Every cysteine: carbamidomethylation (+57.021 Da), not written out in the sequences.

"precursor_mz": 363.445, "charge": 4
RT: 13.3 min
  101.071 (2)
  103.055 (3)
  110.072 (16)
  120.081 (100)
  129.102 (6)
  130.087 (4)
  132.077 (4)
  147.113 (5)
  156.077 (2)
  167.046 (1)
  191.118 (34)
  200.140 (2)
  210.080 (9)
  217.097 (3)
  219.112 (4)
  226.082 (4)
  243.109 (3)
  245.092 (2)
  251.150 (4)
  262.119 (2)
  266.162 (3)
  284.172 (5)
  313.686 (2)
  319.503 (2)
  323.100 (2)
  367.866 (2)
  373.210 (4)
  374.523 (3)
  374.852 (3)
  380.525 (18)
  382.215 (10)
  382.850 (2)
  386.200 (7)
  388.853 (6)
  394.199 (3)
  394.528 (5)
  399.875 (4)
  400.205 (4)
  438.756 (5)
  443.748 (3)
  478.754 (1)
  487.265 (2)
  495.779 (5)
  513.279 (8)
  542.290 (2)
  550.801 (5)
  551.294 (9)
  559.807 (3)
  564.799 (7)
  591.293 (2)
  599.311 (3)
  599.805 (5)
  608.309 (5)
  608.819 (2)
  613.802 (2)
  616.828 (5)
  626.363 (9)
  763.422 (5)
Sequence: AFNQNIHLTQHK, probability 99%
Modified residues: none; Share of listed intensity explained: 68%; Backbone bonds with an ion: 9 of 11; Protein: Zinc finger protein 184 (ZNF184, Q99676); Location: 594-605; Protein's organism: Homo sapiens; Measured neutral mass: 1449.751 Da
Identified fragments:
  101.071 (2) (Q immonium)
  103.055 (3) (unassigned)
  110.072 (16) (H immonium)
  120.081 (100) (F immonium)
  129.102 (6) (y1-H2O)
  130.087 (4) (y1-NH3)
  132.077 (4) (unassigned)
  147.113 (5) (y1)
  156.077 (2) (unassigned)
  167.046 (1) (unassigned)
  191.118 (34) (a2)
  200.140 (2) (unassigned)
  210.080 (9) (unassigned)
  217.097 (3) (unassigned)
  219.112 (4) (b2)
  226.082 (4) (unassigned)
  243.109 (3) (internal NQ)
  245.092 (2) (unassigned)
  251.150 (4) (internal IH)
  262.119 (2) (internal FN)
  266.162 (3) (y2-H2O)
  284.172 (5) (y2)
  313.686 (2) (y5(2+))
  319.503 (2) (unassigned)
  323.100 (2) (unassigned)
  367.866 (2) (unassigned)
  373.210 (4) (y6-H2O(2+))
  374.523 (3) (unassigned)
  374.852 (3) (unassigned)
  380.525 (18) (unassigned)
  382.215 (10) (y6(2+))
  382.850 (2) (unassigned)
  386.200 (7) (unassigned)
  388.853 (6) (unassigned)
  394.199 (3) (unassigned)
  394.528 (5) (unassigned)
  399.875 (4) (unassigned)
  400.205 (4) (unassigned)
  438.756 (5) (y7(2+))
  443.748 (3) (unassigned)
  478.754 (1) (unassigned)
  487.265 (2) (y8-NH3(2+))
  495.779 (5) (y8(2+))
  513.279 (8) (y4)
  542.290 (2) (unassigned)
  550.801 (5) (y9-H2O(2+))
  551.294 (9) (y9-NH3(2+))
  559.807 (3) (y9(2+))
  564.799 (7) (unassigned)
  591.293 (2) (unassigned)
  599.311 (3) (unassigned)
  599.805 (5) (unassigned)
  608.309 (5) (unassigned)
  608.819 (2) (unassigned)
  613.802 (2) (unassigned)
  616.828 (5) (y10(2+))
  626.363 (9) (y5)
  763.422 (5) (y6)

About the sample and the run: Sampled organism(s): Homo sapiens. Experimental condition: strain: U2OS; material: cells; method: Q Exactive HF; fraction: F5. Proteolytic enzyme: trypsin. Fragmentation mode: HCD.